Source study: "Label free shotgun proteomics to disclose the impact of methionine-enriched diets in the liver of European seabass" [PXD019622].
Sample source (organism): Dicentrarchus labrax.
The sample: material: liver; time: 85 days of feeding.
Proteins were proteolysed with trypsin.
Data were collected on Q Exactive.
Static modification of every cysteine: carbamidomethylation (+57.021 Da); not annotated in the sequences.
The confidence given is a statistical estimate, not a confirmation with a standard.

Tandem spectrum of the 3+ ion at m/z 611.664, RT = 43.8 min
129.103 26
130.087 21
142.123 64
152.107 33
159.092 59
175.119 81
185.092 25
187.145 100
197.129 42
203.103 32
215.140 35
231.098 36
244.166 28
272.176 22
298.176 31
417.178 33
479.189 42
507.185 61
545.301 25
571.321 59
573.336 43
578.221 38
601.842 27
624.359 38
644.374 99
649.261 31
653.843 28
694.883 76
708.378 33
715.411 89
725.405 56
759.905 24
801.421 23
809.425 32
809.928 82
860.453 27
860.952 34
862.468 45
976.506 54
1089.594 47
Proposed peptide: LTTEWLLNHTSHRPK
Confidence: confident, 99%
Lower-ranked matches: none
Bond coverage: 10 of 14; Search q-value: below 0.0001; Neutral mass: 1831.970 Da
Identified fragments: a2 = 187.145, y13^2 = 809.928, y11^2 = 694.883, immonium W = 159.092, y6 = 725.405, y8 = 976.506, y9 = 1089.594, y7 = 862.468, b2-H2O = 197.129, y5 = 624.359, int TE = 231.098, b2 = 215.140, y14^2+i = 860.952, y6-NH3 = 708.378, int TEW = 417.178, int TT = 203.103, b3-H2O = 298.176, y2 = 244.166, y14^2 = 860.453, y10^2 = 601.842, y1-H2O = 129.103, y9^2 = 545.301, int TT-H2O = 185.092, y13-NH3^2 = 801.421, y1-NH3 = 130.087